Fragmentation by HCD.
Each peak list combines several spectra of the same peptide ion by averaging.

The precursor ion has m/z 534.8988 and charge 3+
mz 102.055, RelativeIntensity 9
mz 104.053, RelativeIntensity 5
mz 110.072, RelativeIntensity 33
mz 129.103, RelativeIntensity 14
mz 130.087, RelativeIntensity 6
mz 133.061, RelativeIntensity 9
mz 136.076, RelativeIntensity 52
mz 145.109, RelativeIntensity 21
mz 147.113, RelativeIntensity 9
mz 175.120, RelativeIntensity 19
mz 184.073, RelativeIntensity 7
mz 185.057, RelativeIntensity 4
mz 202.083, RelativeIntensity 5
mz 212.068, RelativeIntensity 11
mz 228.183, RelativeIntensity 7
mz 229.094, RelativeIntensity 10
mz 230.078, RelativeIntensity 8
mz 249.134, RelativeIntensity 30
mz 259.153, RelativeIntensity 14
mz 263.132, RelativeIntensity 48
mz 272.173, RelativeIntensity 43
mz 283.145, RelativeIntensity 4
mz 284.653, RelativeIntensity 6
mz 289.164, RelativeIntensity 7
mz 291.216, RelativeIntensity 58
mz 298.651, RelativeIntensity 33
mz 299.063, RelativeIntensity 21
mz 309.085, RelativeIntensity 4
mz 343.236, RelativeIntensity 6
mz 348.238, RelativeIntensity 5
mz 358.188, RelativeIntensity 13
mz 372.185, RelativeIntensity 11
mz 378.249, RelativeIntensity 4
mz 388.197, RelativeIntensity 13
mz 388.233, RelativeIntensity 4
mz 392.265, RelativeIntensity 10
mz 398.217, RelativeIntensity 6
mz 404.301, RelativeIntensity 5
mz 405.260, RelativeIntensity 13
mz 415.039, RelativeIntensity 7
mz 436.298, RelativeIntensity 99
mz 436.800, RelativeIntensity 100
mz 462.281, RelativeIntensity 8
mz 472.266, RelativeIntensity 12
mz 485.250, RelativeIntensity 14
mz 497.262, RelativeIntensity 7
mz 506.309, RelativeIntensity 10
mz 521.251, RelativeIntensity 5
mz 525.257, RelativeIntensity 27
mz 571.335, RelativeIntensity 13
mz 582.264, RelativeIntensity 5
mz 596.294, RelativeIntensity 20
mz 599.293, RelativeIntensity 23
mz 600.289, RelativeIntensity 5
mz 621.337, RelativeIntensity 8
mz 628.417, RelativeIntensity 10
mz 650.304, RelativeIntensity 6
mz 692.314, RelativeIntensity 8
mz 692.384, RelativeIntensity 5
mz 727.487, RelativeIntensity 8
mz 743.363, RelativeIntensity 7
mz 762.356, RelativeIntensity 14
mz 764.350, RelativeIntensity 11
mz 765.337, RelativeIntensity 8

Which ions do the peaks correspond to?
175.120 is y1 +R, 272.173 is y2 +P, 388.197 is b2 +(+144.10)-QD, 525.257 is b3 +H, 263.132 is b3^2, 596.294 is b4 +A, 298.651 is b4^2, 743.363 is b5 +F, 372.185 is b5^2, 398.217 is y4-H3PO4, 485.250 is y5-H3PO4, 599.293 is y6-H3PO4, 762.356 is y7-H3PO4, 497.262 is a3, 110.072 is H immonium, 136.076 is Y immonium, 145.109 is cleaved tag, 600.289 is y6-H3PO4 iso1

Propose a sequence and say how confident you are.
1) (+144.10)-QDHAFYNSGS(+79.97)PR - probable